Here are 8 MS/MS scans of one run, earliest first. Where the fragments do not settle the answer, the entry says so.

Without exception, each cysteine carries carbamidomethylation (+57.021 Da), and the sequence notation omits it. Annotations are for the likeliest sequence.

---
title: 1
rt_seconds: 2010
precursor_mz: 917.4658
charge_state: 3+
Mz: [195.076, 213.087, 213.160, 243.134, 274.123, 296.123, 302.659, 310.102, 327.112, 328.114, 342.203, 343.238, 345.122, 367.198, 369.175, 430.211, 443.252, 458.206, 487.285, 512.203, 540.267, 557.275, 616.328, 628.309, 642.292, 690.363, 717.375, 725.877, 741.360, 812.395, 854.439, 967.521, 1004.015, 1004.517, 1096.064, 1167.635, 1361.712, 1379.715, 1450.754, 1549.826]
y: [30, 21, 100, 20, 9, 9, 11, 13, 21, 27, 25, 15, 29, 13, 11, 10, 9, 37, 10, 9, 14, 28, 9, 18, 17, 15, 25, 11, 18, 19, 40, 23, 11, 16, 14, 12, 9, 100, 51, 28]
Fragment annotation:
* 343.238 = y3
* 487.285 = y5
* 616.328 = y6
* 717.375 = y7
* 854.439 = y8
* 967.521 = y9
* 1167.635 = y11
* 1379.715 = y13
* 690.363 = y13^2
* 1450.754 = y14
* 725.877 = y14^2
* 1549.826 = y15
* 1004.015 = y19^2
* 1096.064 = y21^2
* 213.160 = b2
* 342.203 = b3
* 443.252 = b4
* 1361.712 = y13-18
* 540.267 = b5-18
* 213.087 = int DP
* 243.134 = int IE
* 274.123 = int CI
* 327.112 = int PSC-18
* 345.122 = int PSC
* 369.175 = int PSPS
* 458.206 = int PSCI
* 557.275 = int PSCIV
* 628.309 = int PSCIVA
* 642.292 = int PSPSCI
* 1004.517 = y19^2+i
Proposed peptide: VIETDPSPSCIVAPDTVIHTEGSPVK isolated at M+2 (prob. 99%)

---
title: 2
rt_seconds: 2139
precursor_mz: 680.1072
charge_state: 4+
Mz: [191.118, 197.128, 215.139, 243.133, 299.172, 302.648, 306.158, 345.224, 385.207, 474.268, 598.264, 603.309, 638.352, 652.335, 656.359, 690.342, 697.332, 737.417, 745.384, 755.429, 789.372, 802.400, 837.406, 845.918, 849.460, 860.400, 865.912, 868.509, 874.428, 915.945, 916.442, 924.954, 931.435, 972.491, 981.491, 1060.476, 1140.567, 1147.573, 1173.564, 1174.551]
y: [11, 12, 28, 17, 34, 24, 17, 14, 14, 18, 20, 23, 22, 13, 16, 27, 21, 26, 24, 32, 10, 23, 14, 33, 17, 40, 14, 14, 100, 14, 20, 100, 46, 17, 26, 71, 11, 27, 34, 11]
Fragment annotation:
* 345.224 = y3
* 474.268 = y4
* 603.309 = y5
* 690.342 = y6
* 837.406 = y7
* 1147.573 = y10
* 652.335 = y11^2
* 745.384 = y12^2
* 802.400 = y13^2
* 845.918 = y14^2
* 874.428 = y15^2
* 924.954 = y16^2
* 981.491 = y17^2
* 243.133 = b2
* 656.359 = b6
* 755.429 = b7
* 868.509 = b8
* 865.912 = y15-17^2
* 915.945 = y16-18^2
* 916.442 = y16-17^2
* 972.491 = y17-18^2
* 638.352 = b6-18
* 737.417 = b7-18
* 215.139 = a2
* 197.128 = int PV
* 385.207 = int PSTV
Proposed peptide: ELKPSTVLTGSNWRPVNFSEEAVR isolated at M+1 (prob. 99%)

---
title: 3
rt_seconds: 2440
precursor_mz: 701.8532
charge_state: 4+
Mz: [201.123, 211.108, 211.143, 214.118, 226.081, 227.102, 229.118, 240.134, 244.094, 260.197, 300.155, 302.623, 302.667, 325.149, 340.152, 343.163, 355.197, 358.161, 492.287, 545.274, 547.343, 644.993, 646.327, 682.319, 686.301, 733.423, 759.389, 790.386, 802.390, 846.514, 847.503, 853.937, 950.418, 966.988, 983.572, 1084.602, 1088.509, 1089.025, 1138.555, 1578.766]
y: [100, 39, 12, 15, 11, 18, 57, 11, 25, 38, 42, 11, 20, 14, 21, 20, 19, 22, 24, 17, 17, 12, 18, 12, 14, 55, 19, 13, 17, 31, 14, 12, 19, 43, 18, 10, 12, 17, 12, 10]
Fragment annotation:
* 260.197 = y2
* 547.343 = y5
* 733.423 = y6
* 846.514 = y7
* 983.572 = y8
* 492.287 = y8^2
* 1084.602 = y9
* 1578.766 = y13
* 853.937 = y14^2
* 966.988 = y16^2
* 644.993 = y16^3
* 300.155 = b3
* 325.149 = int EVN-18
* 340.152 = int EVE-18
* 343.163 = int EVN
* 355.197 = int PEK
* 358.161 = int EVE
* 686.301 = int PEKSED
Proposed peptide: GIEVEVNEPEKSEDYTHLWSSILK isolated at M+2 (prob. 65%); alternatively GIEVEVN(deam)EPEKSEDYTHLWSSILK isolated at M+1 (prob. 25%)

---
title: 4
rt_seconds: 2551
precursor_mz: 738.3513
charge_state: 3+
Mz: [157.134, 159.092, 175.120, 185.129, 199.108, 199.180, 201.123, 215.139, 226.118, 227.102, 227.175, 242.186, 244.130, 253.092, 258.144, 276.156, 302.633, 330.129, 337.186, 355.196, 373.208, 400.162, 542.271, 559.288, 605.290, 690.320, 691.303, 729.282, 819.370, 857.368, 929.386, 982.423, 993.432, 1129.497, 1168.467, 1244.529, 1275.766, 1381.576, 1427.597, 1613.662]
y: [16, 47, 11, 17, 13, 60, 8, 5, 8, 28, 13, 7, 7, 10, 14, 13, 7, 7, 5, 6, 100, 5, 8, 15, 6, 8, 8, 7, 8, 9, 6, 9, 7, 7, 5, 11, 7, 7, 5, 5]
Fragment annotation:
* 276.156 = y2
* 373.208 = y3
* 559.288 = y4
* 690.320 = y5
* 819.370 = y6
* 982.423 = y7
* 1129.497 = y8
* 1244.529 = y9
* 1381.576 = y10
* 691.303 = y10^2
* 929.386 = y14^2
* 993.432 = y15^2
* 227.175 = b2
* 542.271 = b9^2
* 258.144 = y2-18
* 355.196 = y3-18
* 199.180 = a2
* 199.108 = int PE-28
* 227.102 = int PE
* 242.186 = int LK
* 244.130 = int KD
* 253.092 = int HD
* 330.129 = int DDV
* 400.162 = int FHD
* 159.092 = imm. W
Proposed peptide: ILKDDVFHDFYEMWPEK isolated at M+1 (prob. 99%)

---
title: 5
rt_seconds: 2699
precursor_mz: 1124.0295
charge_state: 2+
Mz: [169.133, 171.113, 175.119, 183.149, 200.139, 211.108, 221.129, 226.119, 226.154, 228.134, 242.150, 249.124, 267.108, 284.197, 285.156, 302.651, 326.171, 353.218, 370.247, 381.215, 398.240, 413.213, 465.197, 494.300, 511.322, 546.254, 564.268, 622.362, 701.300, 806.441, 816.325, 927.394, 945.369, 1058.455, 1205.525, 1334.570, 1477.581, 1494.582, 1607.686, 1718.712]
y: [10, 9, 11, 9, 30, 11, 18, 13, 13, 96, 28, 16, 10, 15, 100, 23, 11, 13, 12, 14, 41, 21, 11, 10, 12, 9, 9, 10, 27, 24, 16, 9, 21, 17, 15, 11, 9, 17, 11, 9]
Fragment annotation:
* 413.213 = y3
* 701.300 = y5
* 816.325 = y6
* 945.369 = y7
* 1058.455 = y8
* 1205.525 = y9
* 1334.570 = y10
* 1494.582 = y11
* 1607.686 = y12
* 228.134 = b2
* 285.156 = b3
* 398.240 = b4
* 511.322 = b5
* 1477.581 = y11-17
* 1718.712 = y13-17
* 211.108 = b2-17
* 381.215 = b4-17
* 494.300 = b5-17
* 622.362 = b6-17
* 200.139 = a2
* 370.247 = a4
* 171.113 = int LG
* 242.150 = int LQ
* 267.108 = int HE
* 284.197 = int LGL
Proposed peptide: NLGLLQLCEFIEDCQHEK isolated at M+1 (prob. 95%)

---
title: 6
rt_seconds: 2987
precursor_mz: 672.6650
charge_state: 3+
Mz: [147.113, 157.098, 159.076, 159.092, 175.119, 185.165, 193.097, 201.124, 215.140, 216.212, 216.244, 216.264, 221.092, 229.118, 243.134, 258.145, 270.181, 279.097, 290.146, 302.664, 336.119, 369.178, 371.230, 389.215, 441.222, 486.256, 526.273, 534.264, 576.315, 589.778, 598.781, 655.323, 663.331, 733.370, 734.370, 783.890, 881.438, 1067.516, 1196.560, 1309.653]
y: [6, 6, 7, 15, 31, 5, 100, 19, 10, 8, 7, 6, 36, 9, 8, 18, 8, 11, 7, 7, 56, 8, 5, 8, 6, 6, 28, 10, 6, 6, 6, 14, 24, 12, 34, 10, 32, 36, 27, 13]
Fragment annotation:
* 175.119 = y1
* 290.146 = y2
* 389.215 = y3
* 526.273 = y4
* 663.331 = y5
* 734.370 = y6
* 881.438 = y7
* 441.222 = y7^2
* 1067.516 = y8
* 534.264 = y8^2
* 1196.560 = y9
* 598.781 = y9^2
* 1309.653 = y10
* 655.323 = y10^2
* 733.370 = y12^2
* 783.890 = y13^2
* 221.092 = b2
* 336.119 = b3
* 589.778 = y9-18^2
* 193.097 = a2
* 157.098 = int GV
* 159.076 = int TG
* 201.124 = int DL-28
* 215.140 = int LT
* 229.118 = int DL
* 243.134 = int IE
* 258.145 = int TGV
* 270.181 = int GVI
* 279.097 = int YD
* 371.230 = int LTGV
* 159.092 = imm. W
Proposed peptide: GYDLTGVIEWFAHHVDR isolated at M+1 (prob. 99%)

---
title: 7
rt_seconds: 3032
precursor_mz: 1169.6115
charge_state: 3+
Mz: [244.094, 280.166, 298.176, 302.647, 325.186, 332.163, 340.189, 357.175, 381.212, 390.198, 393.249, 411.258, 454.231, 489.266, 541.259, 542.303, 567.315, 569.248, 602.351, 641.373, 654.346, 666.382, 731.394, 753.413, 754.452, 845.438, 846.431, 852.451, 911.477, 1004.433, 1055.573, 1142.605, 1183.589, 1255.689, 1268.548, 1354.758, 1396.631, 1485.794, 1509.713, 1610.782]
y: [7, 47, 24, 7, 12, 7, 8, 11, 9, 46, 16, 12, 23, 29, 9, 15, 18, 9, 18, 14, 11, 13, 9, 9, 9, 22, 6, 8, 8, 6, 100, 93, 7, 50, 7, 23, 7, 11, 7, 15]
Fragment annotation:
* 390.198 = y4
* 489.266 = y5
* 602.351 = y6
* 731.394 = y7
* 845.438 = y8
* 1055.573 = y10
* 1142.605 = y11
* 1255.689 = y12
* 1354.758 = y13
* 1485.794 = y14
* 911.477 = b8
* 1183.589 = b11
* 1509.713 = b13
* 1610.782 = b14
* 244.094 = int NE
* 280.166 = int PLS-18
* 298.176 = int PLS
* 325.186 = int PIN
* 332.163 = int SLM
* 340.189 = int PEL
* 357.175 = int ELN
* 411.258 = int PLSL
* 454.231 = int PELN
* 542.303 = int PLSLM
* 567.315 = int PINEL
* 641.373 = int PLSLMV
* 666.382 = int PINELV
Proposed peptide: LTKPELNDASNYYTPLSLMVLSPINELVGEGK isolated at M+1 (prob. 90%)

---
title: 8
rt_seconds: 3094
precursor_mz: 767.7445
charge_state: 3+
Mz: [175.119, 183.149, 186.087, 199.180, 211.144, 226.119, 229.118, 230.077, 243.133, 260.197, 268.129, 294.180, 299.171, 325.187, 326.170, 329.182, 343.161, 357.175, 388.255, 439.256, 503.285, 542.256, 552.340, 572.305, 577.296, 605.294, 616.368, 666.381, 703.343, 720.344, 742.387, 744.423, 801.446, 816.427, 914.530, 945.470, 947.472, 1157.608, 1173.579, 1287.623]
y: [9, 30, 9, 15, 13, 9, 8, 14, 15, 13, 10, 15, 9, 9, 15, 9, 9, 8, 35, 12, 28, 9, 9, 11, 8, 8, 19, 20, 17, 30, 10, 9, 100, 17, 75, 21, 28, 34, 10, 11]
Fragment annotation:
* 260.197 = y2
* 388.255 = y4
* 503.285 = y5
* 616.368 = y6
* 744.423 = y7
* 801.446 = y8
* 914.530 = y9
* 572.305 = b5
* 703.343 = b6
* 816.427 = b7
* 945.470 = b8
* 1173.579 = b10
* 1287.623 = b11
* 226.119 = b2-18
* 186.087 = int GQ
* 229.118 = int ID
* 230.077 = int DN
* 243.133 = int LE
* 299.171 = int LGQ
* 329.182 = int SQL
* 343.161 = int IDN
* 357.175 = int QLD
Proposed peptide: DKSQLMLEIDNVLGQLDGALK isolated at M+1 (prob. 99%)

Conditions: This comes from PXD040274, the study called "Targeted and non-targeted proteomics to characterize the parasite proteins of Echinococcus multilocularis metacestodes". Source organism: Echinococcus multilocularis. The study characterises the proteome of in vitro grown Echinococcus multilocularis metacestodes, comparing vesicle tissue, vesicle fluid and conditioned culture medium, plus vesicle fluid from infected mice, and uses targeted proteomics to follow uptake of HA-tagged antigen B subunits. Recorded for this sample: material: metacestode vesicle tissue; method: nanoLC C18, Q Exactive, data-dependent label-free. Digestion was done with trypsin. How were the ions fragmented? By HCD.